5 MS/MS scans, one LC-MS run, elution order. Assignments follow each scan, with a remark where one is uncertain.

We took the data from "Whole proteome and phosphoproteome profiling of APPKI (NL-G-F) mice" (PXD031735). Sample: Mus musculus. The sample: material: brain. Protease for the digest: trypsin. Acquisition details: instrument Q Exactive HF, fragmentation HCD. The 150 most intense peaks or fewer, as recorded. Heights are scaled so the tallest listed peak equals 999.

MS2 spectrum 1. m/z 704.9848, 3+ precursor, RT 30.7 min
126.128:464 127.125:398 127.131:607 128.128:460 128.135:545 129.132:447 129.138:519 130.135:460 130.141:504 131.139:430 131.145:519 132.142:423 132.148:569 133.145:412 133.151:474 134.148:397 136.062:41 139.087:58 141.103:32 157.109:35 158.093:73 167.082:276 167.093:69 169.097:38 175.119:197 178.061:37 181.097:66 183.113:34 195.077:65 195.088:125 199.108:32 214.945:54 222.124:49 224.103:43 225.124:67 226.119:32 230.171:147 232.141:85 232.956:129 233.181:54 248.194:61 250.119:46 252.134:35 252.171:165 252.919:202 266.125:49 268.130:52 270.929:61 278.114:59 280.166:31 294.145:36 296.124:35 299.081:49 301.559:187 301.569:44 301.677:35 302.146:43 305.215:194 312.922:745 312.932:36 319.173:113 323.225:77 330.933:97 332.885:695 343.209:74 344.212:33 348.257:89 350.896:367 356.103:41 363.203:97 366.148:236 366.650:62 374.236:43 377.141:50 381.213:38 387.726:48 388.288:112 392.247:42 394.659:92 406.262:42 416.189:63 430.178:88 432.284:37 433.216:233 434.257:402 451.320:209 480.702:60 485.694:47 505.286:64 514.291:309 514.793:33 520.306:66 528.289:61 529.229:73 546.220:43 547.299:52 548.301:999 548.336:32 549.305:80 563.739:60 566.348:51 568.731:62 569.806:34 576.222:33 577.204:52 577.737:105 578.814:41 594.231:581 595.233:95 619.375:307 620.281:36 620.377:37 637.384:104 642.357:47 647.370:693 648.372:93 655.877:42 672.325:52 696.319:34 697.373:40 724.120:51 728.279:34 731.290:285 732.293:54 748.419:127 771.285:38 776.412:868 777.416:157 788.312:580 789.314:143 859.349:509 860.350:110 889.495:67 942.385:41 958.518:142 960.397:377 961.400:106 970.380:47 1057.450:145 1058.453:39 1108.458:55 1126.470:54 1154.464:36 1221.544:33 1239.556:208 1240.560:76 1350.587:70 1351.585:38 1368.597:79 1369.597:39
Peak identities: 175.12 y1, 232.14 y2, 319.17 y3, 594.23 y5, 731.29 y6, 366.15 y6++, 788.31 y7, 394.66 y7++, 859.35 y8, 430.18 y8++, 960.40 y9, 480.70 y9++, 1057.45 y10, 529.23 y10++, 434.26 b1, 548.30 b2, 647.37 b3, 776.41 b4, 889.50 b5, 157.11 y1-H2O, 158.09 y1-NH3, 302.15 y3-NH3, 416.19 y4-H2O, 576.22 y5-H2O, 577.20 y5-NH3, 771.29 y7-NH3, 942.39 y9-H2O, 1126.47 y11-H3PO4, 563.74 y11-H3PO4++, 1239.56 y12-H3PO4, 620.28 y12-H3PO4++, 1368.60 y13-H3PO4, 958.52 b6-H3PO4, 406.26 a1, 520.31 a2, 619.38 a3, 748.42 a4, 672.33 precursor-H3PO4+++, 167.09 int GH-CO, 181.10 int PT-H2O, 195.09 int GH, 199.11 int PT, 266.13 int AGH, 305.22 whole tag, 126.13 reporter, 127.13 reporter, 127.13 reporter, 128.13 reporter, 128.14 reporter, 129.13 reporter, 129.14 reporter, 130.14 reporter, 130.14 reporter, 131.14 reporter, 131.15 reporter, 132.14 reporter, 132.15 reporter, 133.15 reporter, 133.15 reporter, 134.15 reporter, 366.65 y6++ M+1, 549.31 b2 M+1, 595.23 y5 M+1, 620.38 a3 M+1, 648.37 b3 M+1, 732.29 y6 M+1, 777.42 b4 M+1, 789.31 y7 M+1, 860.35 y8 M+1, 961.40 y9 M+1, 1058.45 y10 M+1, 1240.56 y12-H3PO4 M+1, 1369.60 y13-H3PO4 M+1
Assignment: [+304.2071]-ENVELS[+79.9663]PTAGHC[+57.0215]N[+0.9840]SGR
Posterior probability: 90%

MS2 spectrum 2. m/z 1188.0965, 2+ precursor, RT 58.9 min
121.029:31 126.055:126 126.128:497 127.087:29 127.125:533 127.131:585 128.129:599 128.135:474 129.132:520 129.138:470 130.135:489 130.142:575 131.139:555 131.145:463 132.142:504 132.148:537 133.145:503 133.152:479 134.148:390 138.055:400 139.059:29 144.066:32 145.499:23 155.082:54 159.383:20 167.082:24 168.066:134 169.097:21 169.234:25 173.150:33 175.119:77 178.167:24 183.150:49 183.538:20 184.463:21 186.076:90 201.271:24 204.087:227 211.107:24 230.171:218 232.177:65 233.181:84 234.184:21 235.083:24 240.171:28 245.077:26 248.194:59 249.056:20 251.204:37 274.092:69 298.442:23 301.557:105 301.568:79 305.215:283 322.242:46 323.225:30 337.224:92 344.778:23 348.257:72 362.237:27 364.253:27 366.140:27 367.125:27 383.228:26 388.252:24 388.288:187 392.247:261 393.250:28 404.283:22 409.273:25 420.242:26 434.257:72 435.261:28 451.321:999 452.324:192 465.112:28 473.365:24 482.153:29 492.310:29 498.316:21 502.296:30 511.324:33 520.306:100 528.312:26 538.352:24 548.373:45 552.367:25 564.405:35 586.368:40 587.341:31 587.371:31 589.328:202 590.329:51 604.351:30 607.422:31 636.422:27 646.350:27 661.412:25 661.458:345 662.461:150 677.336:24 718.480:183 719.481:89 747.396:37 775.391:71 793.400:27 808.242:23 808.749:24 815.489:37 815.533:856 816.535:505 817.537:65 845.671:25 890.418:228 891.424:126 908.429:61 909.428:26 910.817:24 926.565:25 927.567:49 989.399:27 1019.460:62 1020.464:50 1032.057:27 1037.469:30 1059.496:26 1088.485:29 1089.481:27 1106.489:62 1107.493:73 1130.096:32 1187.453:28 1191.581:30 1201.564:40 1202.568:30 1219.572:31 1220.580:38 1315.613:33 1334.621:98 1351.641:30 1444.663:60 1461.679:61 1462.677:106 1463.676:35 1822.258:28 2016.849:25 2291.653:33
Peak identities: 451.32 y1, 564.41 y2, 661.46 y3, 718.48 y4, 815.53 y5, 392.25 b1, 520.31 b2, 793.40 b5, 908.43 b6, 1037.47 b7, 926.57 y6-NH3, 502.30 b2-H2O, 589.33 b3-H2O, 646.35 b4-H2O, 775.39 b5-H2O, 890.42 b6-H2O, 1019.46 b7-H2O, 1106.49 b8-H3PO4, 1219.57 b9-H3PO4, 1461.68 b11-H3PO4, 364.25 a1, 492.31 a2, 127.09 int PG-CO, 155.08 int PG, 245.08 int ED, 305.22 whole tag, 126.13 reporter, 127.13 reporter, 127.13 reporter, 128.13 reporter, 128.14 reporter, 129.13 reporter, 129.14 reporter, 130.14 reporter, 130.14 reporter, 131.14 reporter, 131.15 reporter, 132.14 reporter, 132.15 reporter, 133.15 reporter, 133.15 reporter, 134.15 reporter, 393.25 b1 M+1, 452.32 y1 M+1, 590.33 b3-H2O M+1, 662.46 y3 M+1, 719.48 y4 M+1, 816.54 y5 M+1, 817.54 y5 M+2, 891.42 b6-H2O M+1, 909.43 b6 M+1, 927.57 y6-NH3 M+1, 1020.46 b7-H2O M+1, 1107.49 b8-H3PO4 M+1, 1220.58 b9-H3PO4 M+1, 1462.68 b11-H3PO4 M+1, 1463.68 b11-H3PO4 M+2
Assignment: [+304.2071]-SQSGEDES[+79.9663]LNQPGPIK[+304.2071] via the M+1 peak
Posterior probability: 95%

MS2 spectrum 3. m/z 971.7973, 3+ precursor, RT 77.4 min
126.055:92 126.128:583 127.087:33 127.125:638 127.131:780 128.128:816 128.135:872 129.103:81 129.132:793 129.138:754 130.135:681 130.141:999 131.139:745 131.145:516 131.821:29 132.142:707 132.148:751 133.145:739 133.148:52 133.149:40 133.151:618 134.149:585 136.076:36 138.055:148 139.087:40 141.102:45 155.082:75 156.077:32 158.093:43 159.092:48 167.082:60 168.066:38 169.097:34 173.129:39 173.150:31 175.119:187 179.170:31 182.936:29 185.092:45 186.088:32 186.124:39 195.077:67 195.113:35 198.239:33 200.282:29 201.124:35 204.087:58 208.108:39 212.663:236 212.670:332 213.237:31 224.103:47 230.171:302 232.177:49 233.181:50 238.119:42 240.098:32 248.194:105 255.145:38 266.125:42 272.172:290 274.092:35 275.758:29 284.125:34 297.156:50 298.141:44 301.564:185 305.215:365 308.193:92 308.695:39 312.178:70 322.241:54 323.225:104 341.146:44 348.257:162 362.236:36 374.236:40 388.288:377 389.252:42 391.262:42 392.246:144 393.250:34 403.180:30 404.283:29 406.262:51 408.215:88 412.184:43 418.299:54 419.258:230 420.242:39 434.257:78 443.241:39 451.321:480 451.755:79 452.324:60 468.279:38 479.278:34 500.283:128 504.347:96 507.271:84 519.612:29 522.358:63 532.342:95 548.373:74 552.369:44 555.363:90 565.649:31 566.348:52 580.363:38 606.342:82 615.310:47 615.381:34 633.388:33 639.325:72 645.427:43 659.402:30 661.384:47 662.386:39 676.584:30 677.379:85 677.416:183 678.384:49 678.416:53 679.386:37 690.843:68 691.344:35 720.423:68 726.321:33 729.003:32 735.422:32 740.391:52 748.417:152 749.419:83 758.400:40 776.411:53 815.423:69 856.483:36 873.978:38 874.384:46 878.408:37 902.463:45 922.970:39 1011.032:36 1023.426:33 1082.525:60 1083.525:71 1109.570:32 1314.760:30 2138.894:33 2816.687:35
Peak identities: 175.12 y1, 272.17 y2, 500.28 y4, 615.31 y5, 815.42 y7, 408.22 y7++, 690.84 y13++, 392.25 b1, 479.28 b2, 874.38 b5, 158.09 y1-NH3, 255.15 y2-NH3, 661.38 b4-H3PO4, 776.41 b5-H3PO4, 305.22 whole tag, 126.13 reporter, 127.13 reporter, 127.13 reporter, 128.13 reporter, 128.14 reporter, 129.13 reporter, 129.14 reporter, 130.14 reporter, 130.14 reporter, 131.14 reporter, 131.15 reporter, 132.14 reporter, 132.15 reporter, 133.15 reporter, 133.15 reporter, 133.15 reporter, 133.15 reporter, 134.15 reporter, 393.25 b1 M+1, 662.39 b4-H3PO4 M+1, 691.34 y13++ M+1
Assignment: [+304.2071]-SSS[+79.9663]IDGSN[+0.9840]VTVTPGPGEQTVDVEPR
Posterior probability: 70%
Runners-up: [+304.2071]-SSS[+79.9663]IDGSNVTVTPGPGEQTVDVEPR via the M+1 peak (prob. 20%)
Either deamidation, or the instrument picked a heavier isotope.

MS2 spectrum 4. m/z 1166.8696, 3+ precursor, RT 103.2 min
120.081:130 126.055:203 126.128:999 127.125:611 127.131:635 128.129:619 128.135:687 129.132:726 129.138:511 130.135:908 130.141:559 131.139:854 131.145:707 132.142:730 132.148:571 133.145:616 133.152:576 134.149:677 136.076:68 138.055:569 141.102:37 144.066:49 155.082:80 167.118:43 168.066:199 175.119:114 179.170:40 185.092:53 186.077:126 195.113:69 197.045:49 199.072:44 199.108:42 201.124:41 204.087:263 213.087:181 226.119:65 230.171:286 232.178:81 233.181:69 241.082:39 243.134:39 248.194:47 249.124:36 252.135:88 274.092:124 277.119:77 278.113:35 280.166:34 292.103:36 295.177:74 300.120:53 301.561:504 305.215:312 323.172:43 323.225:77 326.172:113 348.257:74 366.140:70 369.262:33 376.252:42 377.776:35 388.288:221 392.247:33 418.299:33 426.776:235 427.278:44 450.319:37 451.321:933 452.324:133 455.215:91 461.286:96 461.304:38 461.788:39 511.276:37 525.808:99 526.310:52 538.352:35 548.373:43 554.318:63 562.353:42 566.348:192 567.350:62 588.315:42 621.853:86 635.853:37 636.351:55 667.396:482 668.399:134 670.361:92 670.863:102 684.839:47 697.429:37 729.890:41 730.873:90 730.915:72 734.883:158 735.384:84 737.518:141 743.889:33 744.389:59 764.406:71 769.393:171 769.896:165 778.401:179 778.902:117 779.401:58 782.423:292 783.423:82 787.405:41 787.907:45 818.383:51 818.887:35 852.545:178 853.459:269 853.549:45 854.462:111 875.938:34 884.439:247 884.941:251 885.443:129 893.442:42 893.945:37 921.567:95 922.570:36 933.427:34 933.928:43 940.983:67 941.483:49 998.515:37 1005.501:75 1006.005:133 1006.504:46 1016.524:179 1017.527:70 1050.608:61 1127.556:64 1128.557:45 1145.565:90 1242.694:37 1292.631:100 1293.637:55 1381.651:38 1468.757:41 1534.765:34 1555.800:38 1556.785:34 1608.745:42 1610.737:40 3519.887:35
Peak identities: 451.32 y1, 566.35 y2, 667.40 y3, 782.42 y4, 853.46 y5, 1016.52 y6, 1145.57 y7, 1292.63 y8, 1534.77 y10, 737.52 b1, 369.26 b1++, 852.55 b2, 426.78 b2++, 684.84 b6++, 764.41 y4-H2O, 998.52 y6-H2O, 1127.56 y7-H2O, 921.57 b3-H3PO4, 461.29 b3-H3PO4++, 1050.61 b4-H3PO4, 525.81 b4-H3PO4++, 554.32 b5-H3PO4++, 635.85 b6-H3PO4++, 743.89 b8-H3PO4++, 933.43 b11-H3PO4++, 326.17 int PDL, 455.22 int PDLE, 120.08 imm F, 136.08 imm Y, 305.22 whole tag, 126.13 reporter, 127.13 reporter, 127.13 reporter, 128.13 reporter, 128.14 reporter, 129.13 reporter, 129.14 reporter, 130.14 reporter, 130.14 reporter, 131.14 reporter, 131.15 reporter, 132.14 reporter, 132.15 reporter, 133.15 reporter, 133.15 reporter, 134.15 reporter, 427.28 b2++ M+1, 452.32 y1 M+1, 461.79 b3-H3PO4++ M+1, 526.31 b4-H3PO4++ M+1, 567.35 y2 M+1, 636.35 b6-H3PO4++ M+1, 668.40 y3 M+1, 744.39 b8-H3PO4++ M+1, 783.42 y4 M+1, 853.55 b2 M+1, 854.46 y5 M+1, 922.57 b3-H3PO4 M+1, 933.93 b11-H3PO4++ M+1, 1017.53 y6 M+1, 1128.56 y7-H2O M+1, 1293.64 y8 M+1
Assignment: [+304.2071]-K[+304.2071]DS[+79.9663]EGYSES[+79.9663]PDLEFEYADTDK[+304.2071] via the M+1 peak
Posterior probability: 75%
Runners-up: [+304.2071]-K[+304.2071]DS[+79.9663]EGYS[+79.9663]ESPDLEFEYADTDK[+304.2071] via the M+1 peak (prob. 20%)
The doubt is over which residue is modified.

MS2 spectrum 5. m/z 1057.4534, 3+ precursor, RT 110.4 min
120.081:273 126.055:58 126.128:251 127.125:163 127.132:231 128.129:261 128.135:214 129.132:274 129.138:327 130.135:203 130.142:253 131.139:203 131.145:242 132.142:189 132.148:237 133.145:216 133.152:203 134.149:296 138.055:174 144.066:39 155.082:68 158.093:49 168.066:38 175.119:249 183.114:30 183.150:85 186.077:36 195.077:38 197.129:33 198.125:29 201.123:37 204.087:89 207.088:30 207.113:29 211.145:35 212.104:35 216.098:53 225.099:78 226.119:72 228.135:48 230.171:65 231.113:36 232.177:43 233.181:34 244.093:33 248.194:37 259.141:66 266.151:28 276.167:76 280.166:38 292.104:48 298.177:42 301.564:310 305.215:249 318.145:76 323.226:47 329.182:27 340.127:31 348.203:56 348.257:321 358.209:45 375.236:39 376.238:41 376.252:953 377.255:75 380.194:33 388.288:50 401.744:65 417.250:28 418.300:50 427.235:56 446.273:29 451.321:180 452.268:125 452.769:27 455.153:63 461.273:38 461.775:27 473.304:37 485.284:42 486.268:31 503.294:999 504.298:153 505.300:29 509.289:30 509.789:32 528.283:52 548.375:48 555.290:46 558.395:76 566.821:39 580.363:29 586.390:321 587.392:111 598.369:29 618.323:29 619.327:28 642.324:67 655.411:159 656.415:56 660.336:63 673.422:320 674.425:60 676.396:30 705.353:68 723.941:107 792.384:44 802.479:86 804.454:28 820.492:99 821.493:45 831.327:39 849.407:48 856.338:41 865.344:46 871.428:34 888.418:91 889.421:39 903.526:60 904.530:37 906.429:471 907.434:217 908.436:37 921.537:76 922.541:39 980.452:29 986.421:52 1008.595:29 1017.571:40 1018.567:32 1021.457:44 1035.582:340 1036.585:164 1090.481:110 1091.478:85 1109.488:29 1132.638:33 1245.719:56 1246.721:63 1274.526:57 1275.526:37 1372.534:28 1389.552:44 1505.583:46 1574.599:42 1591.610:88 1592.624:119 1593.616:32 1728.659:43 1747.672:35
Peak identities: 175.12 y1, 276.17 y2, 375.24 y3, 446.27 y4, 503.29 y5, 618.32 y6, 705.35 y7, 792.38 y8, 849.41 y9, 906.43 y10, 1021.46 y11, 376.25 b1, 473.30 b2, 586.39 b3, 673.42 b4, 820.49 b5, 921.54 b6, 1035.58 b7, 1132.64 b8, 1245.72 b9, 158.09 y1-NH3, 259.14 y2-NH3, 358.21 y3-NH3, 485.28 y5-H2O, 486.27 y5-NH3, 888.42 y10-H2O, 1090.48 y12-H3PO4, 655.41 b4-H2O, 802.48 b5-H2O, 903.53 b6-H2O, 1017.57 b7-H2O, 1389.55 b24-NH3++, 348.26 a1, 558.40 a3, 183.11 int LS-H2O, 183.15 int PL-CO, 201.12 int LS, 211.15 int PL, 212.10 int NP, 216.10 int TN, 228.14 int GAV, 244.09 int DGA, 280.17 int PLS-H2O, 298.18 int PLS, 329.18 int GAVT, 348.20 int PLH, 660.34 int PLSFTN, 120.08 imm F, 305.22 whole tag, 126.13 reporter, 127.13 reporter, 127.13 reporter, 128.13 reporter, 128.14 reporter, 129.13 reporter, 129.14 reporter, 130.14 reporter, 130.14 reporter, 131.14 reporter, 131.15 reporter, 132.14 reporter, 132.15 reporter, 133.15 reporter, 133.15 reporter, 134.15 reporter, 377.26 b1 M+1, 504.30 y5 M+1, 505.30 y5 M+2, 587.39 b3 M+1, 619.33 y6 M+1, 656.42 b4-H2O M+1, 674.43 b4 M+1, 821.49 b5 M+1, 889.42 y10-H2O M+1, 904.53 b6-H2O M+1, 907.43 y10 M+1, 908.44 y10 M+2, 922.54 b6 M+1, 1018.57 b7-H2O M+1, 1036.59 b7 M+1, 1091.48 y12-H3PO4 M+1, 1246.72 b9 M+1
Assignment: [+304.2071]-APLSFTNPLHS[+79.9663]DDSDS[+79.9663]DGGSSDGAVTR via the M+1 peak
Posterior probability: 55%
Runners-up: [+304.2071]-APLSFTNPLHSDDS[+79.9663]DS[+79.9663]DGGSSDGAVTR via the M+1 peak (prob. 35%); [+304.2071]-APLSFTNPLHS[+79.9663]DDS[+79.9663]DSDGGSSDGAVTR via the M+1 peak (prob. 5%)
The doubt is over which residue is modified.